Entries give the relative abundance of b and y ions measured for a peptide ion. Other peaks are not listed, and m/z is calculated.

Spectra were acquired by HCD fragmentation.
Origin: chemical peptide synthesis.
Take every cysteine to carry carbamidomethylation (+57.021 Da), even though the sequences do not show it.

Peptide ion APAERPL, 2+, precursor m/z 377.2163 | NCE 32
132.102 [10] [y1+]; 169.097 [260] [b2+]; 240.134 [30] [b3+]; 341.698 [420] [y6++]; 369.177 [10] [b4+];
385.256 [550] [y3+]; 514.298 [310] [y4+]; 585.336 [1000] [y5+]; 682.388 [180] [y6+]

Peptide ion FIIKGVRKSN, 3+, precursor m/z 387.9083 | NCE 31
133.061 [110] [y1+]; 261.160 [110] [b2+]; 330.693 [30] [y6++]; 394.741 [780] [y7++]; 451.283 [1000] [y8++];
504.289 [70] [y4+]; 507.825 [300] [y9++]; 603.357 [40] [y5+]; 660.379 [930] [y6+]; 788.474 [400] [y7+];
901.558 [40] [y8+]

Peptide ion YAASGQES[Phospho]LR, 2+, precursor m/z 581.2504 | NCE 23
175.119 [80] [y1+]; 235.108 [1000] [b2+]; 288.203 [80] [y2+]; 306.145 [420] [b3+]; 356.655 [10] [y5++];
385.166 [20] [y6++]; 393.177 [160] [b4+]; 428.682 [70] [y7++]; 450.198 [40] [b5+]; 455.201 [150] [y3+];
464.200 [510] [y8++]; 499.719 [130] [y9++]; 578.257 [50] [b6+]; 584.244 [100] [y4+]; 707.299 [40] [b7+];
712.303 [40] [y5+]; 769.324 [460] [y6+]; 856.356 [660] [y7+]; 927.393 [990] [y8+]; 998.430 [180] [y9+]

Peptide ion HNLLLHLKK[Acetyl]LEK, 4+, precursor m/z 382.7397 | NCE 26
147.113 [170] [y1+]; 239.642 [10] [b4++]; 252.109 [350] [b2+]; 276.155 [90] [y2+]; 280.176 [10] [y4++];
313.199 [310] [y7+++]; 344.224 [50] [y5++]; 350.894 [80] [y8+++]; 364.714 [100] [b6++]; 365.193 [740] [b3+];
380.573 [90] [b9+++]; 389.239 [100] [y3+]; 400.766 [230] [y6++]; 418.268 [60] [b10+++]; 421.256 [30] [b7++];
426.283 [10] [y10+++]; 461.282 [110] [b11+++]; 469.295 [1000] [y7++]; 478.277 [540] [b4+]; 485.303 [50] [b8++];
525.837 [450] [y8++]; 559.345 [160] [y4+]; 570.356 [40] [b9++]; 582.379 [160] [y9++]; 591.361 [210] [b5+];
626.898 [20] [b10++]; 638.921 [50] [y10++]; 687.440 [180] [y5+]; 728.420 [40] [b6+]; 800.524 [220] [y6+];
841.504 [10] [b7+]

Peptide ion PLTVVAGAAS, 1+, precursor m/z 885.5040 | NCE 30
211.144 [180] [b2+]; 312.192 [700] [b3+]; 411.260 [1000] [b4+]; 475.251 [70] [y6+]; 510.329 [490] [b5+];
581.366 [220] [b6+]; 638.387 [120] [b7+]; 709.424 [200] [b8+]; 780.461 [130] [b9+]

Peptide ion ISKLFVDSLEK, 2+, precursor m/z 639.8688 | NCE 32
147.113 [180] [y1+]; 201.123 [130] [b2+]; 276.155 [140] [y2+]; 329.218 [240] [b3+]; 389.239 [70] [y3+];
442.302 [300] [b4+]; 476.271 [320] [y4+]; 539.811 [400] [y9++]; 583.327 [330] [y10++]; 589.371 [50] [b5+];
591.298 [230] [y5+]; 688.439 [30] [b6+]; 690.367 [360] [y6+]; 803.466 [60] [b7+]; 837.435 [1000] [y7+];
890.498 [40] [b8+]; 950.519 [780] [y8+]; 1003.582 [20] [b9+]; 1078.614 [130] [y9+]; 1132.625 [20] [b10+];
1165.646 [130] [y10+]

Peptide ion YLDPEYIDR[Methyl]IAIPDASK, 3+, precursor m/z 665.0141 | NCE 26
147.113 [10] [y1+]; 234.145 [20] [y2+]; 277.155 [250] [b2+]; 305.182 [50] [y3+]; 392.182 [230] [b3+];
492.795 [10] [y9++]; 517.262 [160] [y5+]; 550.309 [10] [y10++]; 606.851 [30] [y11++]; 618.277 [10] [b5+];
630.346 [20] [y6+]; 688.383 [70] [y12++]; 701.383 [20] [y7+]; 752.904 [50] [y13++]; 801.430 [1000] [y14++];
858.944 [1000] [y15++]; 915.486 [110] [y16++]; 984.584 [10] [y9+]

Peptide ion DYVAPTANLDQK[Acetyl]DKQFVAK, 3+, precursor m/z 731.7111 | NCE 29
147.113 [50] [y1+]; 218.150 [90] [y2+]; 279.098 [770] [b2+]; 317.218 [50] [y3+]; 378.166 [350] [b3+];
449.203 [80] [b4+]; 464.287 [20] [y4+]; 624.833 [20] [y10++]; 681.375 [10] [y11++]; 720.440 [60] [y6+];
738.396 [50] [y12++]; 773.915 [130] [y13++]; 824.439 [130] [y14++]; 835.467 [50] [y7+]; 872.965 [1000] [y15++];
908.484 [460] [y16++]; 958.018 [140] [y17++]; 1005.573 [20] [y8+]; 1133.631 [50] [y9+]; 1248.658 [70] [y10+];
1361.742 [20] [y11+]

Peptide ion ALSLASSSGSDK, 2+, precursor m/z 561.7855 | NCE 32
147.113 [30] [y1+]; 185.128 [740] [b2+]; 262.140 [60] [y2+]; 272.160 [530] [b3+]; 349.172 [60] [y3+];
385.245 [40] [b4+]; 406.193 [110] [y4+]; 426.209 [20] [y9++]; 456.282 [30] [b5+]; 469.725 [10] [y10++];
493.225 [150] [y5+]; 580.257 [210] [y6+]; 667.289 [670] [y7+]; 738.326 [1000] [y8+]; 851.411 [230] [y9+];
938.443 [800] [y10+]

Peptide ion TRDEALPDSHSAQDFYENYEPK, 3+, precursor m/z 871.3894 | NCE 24
244.166 [1000] [y2+]; 561.762 [333] [b10++]; 605.278 [667] [b11++]; 640.797 [167] [b12++]; 686.347 [667] [b6+];
704.826 [500] [b13++]; 762.340 [667] [b14++]; 835.874 [333] [b15++]; 857.871 [667] [y14++]; 898.427 [833] [b8+];
963.911 [333] [y16++]; 981.927 [167] [b17++]; 985.458 [167] [b9+]; 1038.948 [167] [b18++]; 1089.489 [167] [y8+];
1120.493 [167] [y19++]; 1185.001 [833] [b20++]; 1204.516 [333] [y9+]; 1403.611 [167] [y11+]; 1490.643 [167] [y12+]

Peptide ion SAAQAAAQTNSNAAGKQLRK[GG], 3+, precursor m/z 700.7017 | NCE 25
131.081 [60] [y1++]; 159.076 [110] [b2+]; 230.114 [120] [b3+]; 358.172 [150] [b4+]; 429.209 [170] [b5+];
500.246 [110] [b6+]; 571.283 [50] [b7+]; 593.836 [20] [y10++]; 650.858 [70] [y11++]; 658.399 [20] [y4+];
699.342 [20] [b8+]; 701.381 [630] [y12++]; 765.411 [340] [y13++]; 800.390 [10] [b9+]; 800.929 [770] [y14++];
836.448 [990] [y15++]; 843.516 [20] [y6+]; 871.966 [1000] [y16++]; 914.553 [10] [y7+]; 935.996 [200] [y17++];
971.514 [110] [y18++]

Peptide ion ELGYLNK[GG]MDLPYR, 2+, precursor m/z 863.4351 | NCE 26
175.119 [130] [y1+]; 300.155 [100] [b3+]; 435.235 [1000] [y3+]; 463.219 [110] [b4+]; 548.319 [560] [y4+];
632.329 [190] [y9++]; 663.346 [300] [y5+]; 713.861 [130] [y10++]; 742.372 [540] [y11++]; 794.387 [400] [y6+];
798.914 [120] [y12++]; 932.484 [110] [b7+]; 1036.524 [280] [y7+]; 1150.567 [680] [y8+]; 1178.551 [120] [b9+];
1263.651 [560] [y9+]; 1291.635 [190] [b10+]; 1483.736 [130] [y11+]

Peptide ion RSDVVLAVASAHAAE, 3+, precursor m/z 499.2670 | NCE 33
148.060 [130] [y1+]; 219.098 [20] [y2+]; 279.156 [30] [b5++]; 328.654 [20] [y7++]; 335.698 [120] [b6++];
359.167 [130] [b3+]; 371.216 [130] [b7++]; 378.188 [10] [y8++]; 420.751 [20] [b8++]; 427.194 [200] [y4+];
458.236 [380] [b4+]; 498.231 [90] [y5+]; 557.304 [1000] [b5+]; 585.263 [220] [y6+]; 603.833 [40] [b12++];
656.300 [440] [y7+]; 670.388 [640] [b6+]; 674.870 [20] [b14++]; 741.425 [770] [b7+]; 755.368 [170] [y8+];
826.405 [130] [y9+]; 840.494 [90] [b8+]; 939.489 [20] [y10+]; 1069.600 [30] [b11+]